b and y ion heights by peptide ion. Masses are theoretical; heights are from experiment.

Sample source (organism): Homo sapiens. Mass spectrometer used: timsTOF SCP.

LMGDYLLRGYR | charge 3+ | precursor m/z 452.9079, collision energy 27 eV
332.698[3843] <y5++>
395.204[5581] <y3>
470.772[4895] <y7++>
556.796[10000] <y9++>
580.244[4316] <b5>
622.316[3999] <y10++>
664.389[4736] <y5>

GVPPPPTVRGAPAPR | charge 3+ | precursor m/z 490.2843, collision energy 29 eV
220.634[2915] <y4++>
256.153[2197] <y5++>
412.248[3318] <y8++>
440.262[3542] <y4>
448.255[2690] <b5>
462.772[4978] <y9++>
511.299[7222] <y5>
545.308[2063] <b6>
559.825[7173] <y11++>
568.320[3767] <y6>
599.341[2063] <b13++>
608.352[10000] <y12++>
656.878[7173] <y13++>
924.537[1973] <y9>
1021.590[1884] <y10>

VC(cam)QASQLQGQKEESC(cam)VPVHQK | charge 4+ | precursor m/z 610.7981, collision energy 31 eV
260.106[8903] <b2>
275.171[8199] <y2>
304.679[10000] <y5++>
388.165[6998] <b3>
412.230[6698] <y3>
459.202[9099] <b4>
511.299[6201] <y4>
546.234[7800] <b5>
608.352[7402] <y5>
674.293[5199] <b6>
679.330[4200] <b12++>
707.420[8199] <y6>
734.864[6900] <y12++>
743.851[7702] <b13++>
763.375[6698] <y13++>
787.367[3401] <b14++>
787.377[900] <b7>
867.451[4899] <y7>
954.483[3300] <y8>
1083.525[2301] <y9>

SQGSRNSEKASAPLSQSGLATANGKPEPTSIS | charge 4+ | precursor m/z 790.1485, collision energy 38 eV
219.134[8174] <y2>
306.166[10000] <y3>
487.736[6450] <b9++>
504.266[5054] <y5>
523.255[7310] <b10++>
602.289[8926] <b12++>
650.816[8174] <b13++>
707.358[8711] <b14++>
730.362[6665] <y7>
750.874[968] <b15++>
814.903[4624] <b16++>
846.370[2903] <b8>
858.419[6987] <b17++>
858.457[6021] <y8>
886.930[5913] <b18++>
915.478[2258] <y9>
929.481[2903] <y19++>
943.472[6558] <b19++>
974.465[2581] <b9>
978.990[3118] <b20++>
1013.526[2581] <y21++>
1029.521[3979] <y10>
1100.558[3225] <y11>
1132.534[4087] <b11>
1201.606[2473] <y12>

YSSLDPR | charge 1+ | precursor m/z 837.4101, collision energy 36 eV
338.135[5654] <b3>
500.283[10000] <y4>
587.315[6089] <y5>
663.298[8984] <b6>
674.347[1305] <y6>

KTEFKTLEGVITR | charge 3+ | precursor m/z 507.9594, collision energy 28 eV
276.167[2063] <y2>
368.205[2898] <b6++>
389.251[952] <y3>
488.319[1469] <y4>
506.261[2698] <b4>
508.809[3889] <y9++>
545.341[6387] <y5>
582.343[1984] <y10++>
634.356[1151] <b5>
674.380[10000] <b12++>
674.383[3413] <y6>
697.388[2778] <y12++>
735.404[1984] <b6>
787.467[4048] <y7>
888.515[1230] <y8>
977.530[1786] <b8>
1016.610[1746] <y9>

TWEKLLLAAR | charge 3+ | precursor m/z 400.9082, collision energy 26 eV
288.134[2288] <b2>
317.193[5508] <y3>
417.177[7290] <b3>
430.277[10000] <y4>
478.284[4492] <b8++>
543.361[4153] <y5>
545.272[2203] <b4>
656.445[8813] <y6>
658.356[4067] <b5>
784.540[4067] <y7>